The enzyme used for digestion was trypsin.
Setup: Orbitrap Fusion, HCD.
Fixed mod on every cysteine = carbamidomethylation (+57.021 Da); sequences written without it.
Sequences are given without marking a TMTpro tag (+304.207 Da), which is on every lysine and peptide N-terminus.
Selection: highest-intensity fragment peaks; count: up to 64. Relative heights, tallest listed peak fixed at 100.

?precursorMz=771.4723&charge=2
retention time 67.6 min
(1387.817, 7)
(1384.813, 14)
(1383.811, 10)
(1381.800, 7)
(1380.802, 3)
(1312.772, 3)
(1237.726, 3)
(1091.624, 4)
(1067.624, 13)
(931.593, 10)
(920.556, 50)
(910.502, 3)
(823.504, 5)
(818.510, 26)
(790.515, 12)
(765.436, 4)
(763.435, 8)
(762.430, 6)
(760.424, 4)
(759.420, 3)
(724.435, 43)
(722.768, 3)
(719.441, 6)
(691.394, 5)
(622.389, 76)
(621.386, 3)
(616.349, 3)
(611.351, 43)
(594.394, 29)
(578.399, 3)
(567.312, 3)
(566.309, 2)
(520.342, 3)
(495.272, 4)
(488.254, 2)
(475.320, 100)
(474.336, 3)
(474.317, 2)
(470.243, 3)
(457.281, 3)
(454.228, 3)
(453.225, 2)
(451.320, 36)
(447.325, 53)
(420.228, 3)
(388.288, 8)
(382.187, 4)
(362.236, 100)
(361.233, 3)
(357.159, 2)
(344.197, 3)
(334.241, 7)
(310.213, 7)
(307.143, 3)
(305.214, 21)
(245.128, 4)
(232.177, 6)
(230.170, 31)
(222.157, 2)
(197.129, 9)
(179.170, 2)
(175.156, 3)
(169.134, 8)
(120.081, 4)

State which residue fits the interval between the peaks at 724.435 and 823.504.
Between the peaks lies a gap of 99.069, matching valine (V), for which the residue mass is 99.068.

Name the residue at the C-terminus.
It is lysine (K).

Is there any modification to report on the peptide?
Nope.

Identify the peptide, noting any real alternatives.
GIFPVLCK (prob. 0.99)

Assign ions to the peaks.
451.320 y1
611.351 y2
724.435 y3
823.504 y4
920.556 y5
1067.624 y6
362.236 b1
475.320 b2
622.389 b3
719.441 b4
818.510 b5
931.593 b6
1091.624 b7
334.241 a1
447.325 a2
594.394 a3
790.515 a5
169.134 int. PV-CO
197.129 int. PV
245.128 int. FP
310.213 int. PVL
344.197 int. FPV
457.281 int. IFPV
470.243 int. PVLC
120.081 imm. F
305.214 intact tag

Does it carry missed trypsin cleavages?
Missed cleavages: none.

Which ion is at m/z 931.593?
The peak at m/z 931.593 is the ion b6, which here means the first 6 residues (GIFPVL), charge 1+.